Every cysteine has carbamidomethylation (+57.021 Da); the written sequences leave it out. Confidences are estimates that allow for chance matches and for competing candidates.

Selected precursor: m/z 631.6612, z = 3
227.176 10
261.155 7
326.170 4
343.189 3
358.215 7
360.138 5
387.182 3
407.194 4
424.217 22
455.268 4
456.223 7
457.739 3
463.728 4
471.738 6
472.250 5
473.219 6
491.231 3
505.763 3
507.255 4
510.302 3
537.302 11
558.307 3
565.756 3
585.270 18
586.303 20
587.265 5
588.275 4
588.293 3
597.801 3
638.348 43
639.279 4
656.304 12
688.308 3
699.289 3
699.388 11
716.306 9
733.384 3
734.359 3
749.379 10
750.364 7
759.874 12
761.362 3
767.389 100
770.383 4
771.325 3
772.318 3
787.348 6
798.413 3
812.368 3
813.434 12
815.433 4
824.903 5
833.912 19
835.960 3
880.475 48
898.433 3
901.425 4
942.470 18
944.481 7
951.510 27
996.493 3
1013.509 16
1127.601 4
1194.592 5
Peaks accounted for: 261.155: y2+ +NK; 424.217: y3+ +Y; 537.302: y4+ +L; 638.348: y5+ +T; 767.389: y6+ +E; 880.475: y7+ +I; 951.510: y8+ +A; 1194.592: y10+ +NE; 597.801: y10++; 833.912: y14++; 227.176: b2+ +IL; 358.215: b3+ +M; 455.268: b4+ +P; 586.303: b5+ +M; 699.388: b6+ +L; 813.434: b7+ +N; 942.470: b8+ +E; 1013.509: b9+ +A; 407.194: y3-NH3+; 749.379: y6-H2O+; 750.364: y6-NH3+; 759.874: y13-NH3++; 824.903: y14-H2O++; 996.493: b9-NH3+; 360.138: internal MPM; 456.223: internal PMLN; 473.219: internal LMPM; 585.270: internal PMLNE; 656.304: internal PMLNEA
First choice: ILMPMLNEAIETLYNK (99%)
PTMs: none | Monoisotopic mass: 1891.9787 Da | Explained intensity: 78% | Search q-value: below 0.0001 | Measured neutral mass: 1891.962 Da | Order taken from the database: N15-K16

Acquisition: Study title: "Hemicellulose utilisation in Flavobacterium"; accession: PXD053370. The sample under study is from Flavobacterium sp. F52. Sample conditions: material: whole cells; medium: minimal A medium with glucose. Proteins were proteolysed with trypsin. The peptides were measured on Orbitrap Fusion.